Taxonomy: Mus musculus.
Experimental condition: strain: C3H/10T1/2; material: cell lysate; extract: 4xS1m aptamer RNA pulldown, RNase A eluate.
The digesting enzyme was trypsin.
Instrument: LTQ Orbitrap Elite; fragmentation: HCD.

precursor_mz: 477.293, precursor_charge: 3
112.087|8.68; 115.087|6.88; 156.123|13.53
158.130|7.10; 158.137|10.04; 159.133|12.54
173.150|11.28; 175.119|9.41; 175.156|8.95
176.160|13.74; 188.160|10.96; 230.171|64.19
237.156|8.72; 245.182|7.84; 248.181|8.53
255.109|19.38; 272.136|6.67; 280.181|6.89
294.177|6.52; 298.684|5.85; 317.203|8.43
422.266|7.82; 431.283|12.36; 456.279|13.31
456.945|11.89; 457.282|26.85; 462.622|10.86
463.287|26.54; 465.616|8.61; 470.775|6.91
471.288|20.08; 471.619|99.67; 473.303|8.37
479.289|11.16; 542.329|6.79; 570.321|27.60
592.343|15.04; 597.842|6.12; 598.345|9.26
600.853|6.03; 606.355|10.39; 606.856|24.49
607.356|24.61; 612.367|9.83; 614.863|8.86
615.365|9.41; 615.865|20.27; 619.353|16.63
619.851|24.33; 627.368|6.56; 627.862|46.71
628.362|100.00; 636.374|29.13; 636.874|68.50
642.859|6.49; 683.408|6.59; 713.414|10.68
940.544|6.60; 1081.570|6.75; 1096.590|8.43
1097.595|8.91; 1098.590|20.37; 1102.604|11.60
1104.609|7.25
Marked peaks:
m/z 175.12: y1 +R
m/z 272.14: y2 +D(-18.01)
m/z 422.27: y5²⁺ +LTK(+229.16)
m/z 479.29: y6²⁺ +N
m/z 317.20: b1 +(+229.16)-S
m/z 473.30: b2 +R
m/z 237.16: b2²⁺
m/z 294.18: b3²⁺ +N
m/z 255.11: y2-NH3
m/z 612.37: y3-NH3
m/z 713.41: y4-NH3
m/z 940.54: y6-NH3
m/z 470.78: y6-NH3²⁺
m/z 456.28: b2-NH3
m/z 570.32: b3-NH3
m/z 683.41: b4-NH3
m/z 471.29: prec-H2O³⁺
m/z 471.62: prec-NH3³⁺
m/z 112.09: Imm-R-NH3
m/z 230.17: whole tag
Candidates: {"(+229.16)-SRNLTK(+229.16)D(-18.01)R": "85%"}
PTMs: a TMT 6/10/11-plex tag on the N-terminus, a TMT 6/10/11-plex tag on K6 and dehydration on D7 | Chemical formula: C55[13C]8H110N18[15N]2O17 | Monoisotopic mass: 1428.8567 Da | Intensity explained: 33% | Backbone bonds with an ion: 5 of 7 | Species: Bos taurus | Order not fixed by the main ion series: L4-K6